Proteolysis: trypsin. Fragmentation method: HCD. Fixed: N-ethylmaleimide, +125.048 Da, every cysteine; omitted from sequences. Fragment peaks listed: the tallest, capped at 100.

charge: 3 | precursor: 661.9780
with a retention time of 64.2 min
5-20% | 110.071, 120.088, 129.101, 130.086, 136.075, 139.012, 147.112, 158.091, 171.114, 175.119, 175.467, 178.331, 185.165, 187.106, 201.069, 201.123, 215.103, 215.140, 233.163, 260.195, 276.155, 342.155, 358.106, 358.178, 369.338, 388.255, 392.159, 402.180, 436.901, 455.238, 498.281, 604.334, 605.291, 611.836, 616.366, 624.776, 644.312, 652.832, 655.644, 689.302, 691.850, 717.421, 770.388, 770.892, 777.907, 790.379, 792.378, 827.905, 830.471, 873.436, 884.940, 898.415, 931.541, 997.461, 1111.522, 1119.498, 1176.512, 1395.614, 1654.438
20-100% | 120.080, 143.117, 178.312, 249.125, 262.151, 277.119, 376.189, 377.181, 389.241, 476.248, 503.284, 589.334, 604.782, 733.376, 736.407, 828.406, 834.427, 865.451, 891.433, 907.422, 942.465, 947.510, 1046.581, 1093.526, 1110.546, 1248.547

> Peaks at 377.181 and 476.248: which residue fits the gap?
A difference of 99.067 is observed; it matches valine (V), residue mass 99.068.

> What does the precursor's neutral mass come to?
A neutral mass of 1982.912 Da follows from (m/z − 1.00728) × 3.

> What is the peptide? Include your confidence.
1) AVGYRN(deam)AGTCEFLVDSR - very likely

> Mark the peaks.
175.119 → y1+
262.151 → y2+
377.181 → y3+
476.248 → y4+
589.334 → y5+
736.407 → y6+
865.451 → y7+
1093.526 → y8+
907.422 → y15++
171.114 → b2+
733.376 → b7+
790.379 → b8+
891.433 → b9+
1119.498 → b10+
1248.547 → b11+
624.776 → b11++
1395.614 → b12+
158.091 → y1-NH3+
898.415 → y15-H2O++
644.312 → b6-H2O+
358.178 → b7-H2O++
873.436 → b9-H2O+
689.302 → b12-H2O++
143.117 → a2+
215.103 → int. VD
249.125 → int. EF-CO
277.119 → int. EF
120.080 → imm(F)
136.075 → imm(Y)

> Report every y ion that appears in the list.
y1, y2, y3, y4, y5, y6, y7, y8 and y15.

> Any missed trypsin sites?
Number missed: 1, directly after R5.

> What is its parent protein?
Pyruvate carboxylase (RHTO0S_04e00980g, A0A061ANB3, Rhodotorula toruloides), residues 302 to 318; number of other genes with the same peptide: 1.